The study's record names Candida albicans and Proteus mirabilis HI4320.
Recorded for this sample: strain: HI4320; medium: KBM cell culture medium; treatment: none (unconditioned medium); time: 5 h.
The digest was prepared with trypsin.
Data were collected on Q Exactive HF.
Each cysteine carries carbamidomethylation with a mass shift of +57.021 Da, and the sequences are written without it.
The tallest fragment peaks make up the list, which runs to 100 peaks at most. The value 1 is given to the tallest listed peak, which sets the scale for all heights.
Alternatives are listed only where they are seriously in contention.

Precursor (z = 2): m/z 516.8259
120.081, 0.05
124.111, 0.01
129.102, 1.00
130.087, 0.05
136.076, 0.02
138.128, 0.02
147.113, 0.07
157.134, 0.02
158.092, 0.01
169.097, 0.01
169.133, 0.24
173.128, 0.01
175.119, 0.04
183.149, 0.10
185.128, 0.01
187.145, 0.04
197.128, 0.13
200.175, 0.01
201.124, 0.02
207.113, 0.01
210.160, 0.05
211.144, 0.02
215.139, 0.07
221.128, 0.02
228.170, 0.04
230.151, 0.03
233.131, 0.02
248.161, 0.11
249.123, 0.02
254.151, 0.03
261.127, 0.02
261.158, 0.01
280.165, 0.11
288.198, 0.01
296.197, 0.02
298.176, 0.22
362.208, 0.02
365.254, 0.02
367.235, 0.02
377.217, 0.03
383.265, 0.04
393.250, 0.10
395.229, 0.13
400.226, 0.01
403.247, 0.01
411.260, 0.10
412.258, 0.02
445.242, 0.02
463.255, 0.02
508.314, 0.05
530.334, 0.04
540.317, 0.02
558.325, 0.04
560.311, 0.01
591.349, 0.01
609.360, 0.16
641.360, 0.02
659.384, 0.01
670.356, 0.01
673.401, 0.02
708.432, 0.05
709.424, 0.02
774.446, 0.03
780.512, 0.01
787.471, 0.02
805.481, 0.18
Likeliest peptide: KVPVTLFTK
Certainty: almost certain, 99%
Alternative assignments: none close
Monoisotopic mass: 1031.6379 Da
Share of listed intensity explained: 68%
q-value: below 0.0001
Protein match: Uroporphyrinogen decarboxylase (hemE, B4EYT8)
Location: 242-250
Species: Proteus mirabilis
Order not shown by the fragments: K1-V2
Peak identities:
147.113 y1
248.161 y2
395.229 y3
508.314 y4
609.360 y5
708.432 y6
805.481 y7
403.247 y7^2+
228.170 b2
393.250 b7^2+
129.102 y1-18
130.087 y1-17
230.151 y2-18
377.217 y3-18
591.349 y5-18
787.471 y7-18
210.160 b2-18
211.144 b2-17
200.175 a2
280.165 int PVT-18
296.197 int VPV
298.176 int PVT
362.208 int TLF
411.260 int PVTL
463.255 int TLFT
120.081 F immonium